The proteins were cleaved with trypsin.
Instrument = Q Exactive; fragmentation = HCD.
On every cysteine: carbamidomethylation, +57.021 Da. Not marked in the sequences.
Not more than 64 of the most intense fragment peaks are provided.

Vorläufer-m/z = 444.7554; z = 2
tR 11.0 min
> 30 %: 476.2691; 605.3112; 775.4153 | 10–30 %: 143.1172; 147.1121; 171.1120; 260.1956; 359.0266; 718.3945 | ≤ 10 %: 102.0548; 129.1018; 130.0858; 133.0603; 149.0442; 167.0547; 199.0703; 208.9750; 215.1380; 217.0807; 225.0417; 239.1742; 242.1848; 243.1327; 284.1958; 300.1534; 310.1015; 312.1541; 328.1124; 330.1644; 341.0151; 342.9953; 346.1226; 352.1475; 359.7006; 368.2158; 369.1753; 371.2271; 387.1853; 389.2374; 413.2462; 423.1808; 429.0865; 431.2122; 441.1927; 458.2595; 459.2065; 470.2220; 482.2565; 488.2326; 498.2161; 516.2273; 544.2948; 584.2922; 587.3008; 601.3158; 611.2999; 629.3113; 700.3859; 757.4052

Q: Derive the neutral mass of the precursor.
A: Take the m/z, subtract 1.00728, multiply what remains by 2, and you get 887.496 Da.

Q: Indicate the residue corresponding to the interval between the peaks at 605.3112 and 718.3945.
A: The peaks are 113.0833 apart, matching leucine or isoleucine (L/I) with residue mass 113.0841.

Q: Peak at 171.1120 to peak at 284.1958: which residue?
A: The step is 113.0838; leucine or isoleucine (L/I) has residue mass 113.0841 and matches it.

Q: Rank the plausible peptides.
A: LGLESELK
Est. probability: 99%

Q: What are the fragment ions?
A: 775.4153 (y7), 605.3112 (y5), 476.2691 (y4), 718.3945 (y6), 260.1956 (y2), 171.1120 (b2), 143.1172 (a2), 147.1121 (y1), 129.1018 (y1-H2O), 587.3008 (y5-H2O), 243.1327 (int LE), 346.1226 (int ESE), 215.1380 (int LE-CO), 217.0807 (int ES), 130.0858 (y1-NH3), 328.1124 (int ESE-H2O), 300.1534 (int GLE), 459.2065 (int LESE), 330.1644 (int LES), 757.4052 (y7-H2O), 371.2271 (y3-H2O), 389.2374 (y3), 242.1848 (y2-H2O), 611.2999 (b6-H2O), 284.1958 (b3), 629.3113 (b6), 199.0703 (int ES-H2O), 359.7006 (y6^2), 601.3158 (a6), 387.1853 (int GLES), 312.1541 (int LES-H2O), 102.0548 (immonium E), 482.2565 (b5-H2O), 458.2595 (y4-H2O), 700.3859 (y6-H2O)

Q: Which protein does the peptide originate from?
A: Myosin-2 heavy chain (mhcA, P08799, Dictyostelium discoideum), residues 1286 to 1293.

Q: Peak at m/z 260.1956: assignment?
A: The ion y2 accounts for m/z 260.1956: the last 2 residues (LK), charge 1+.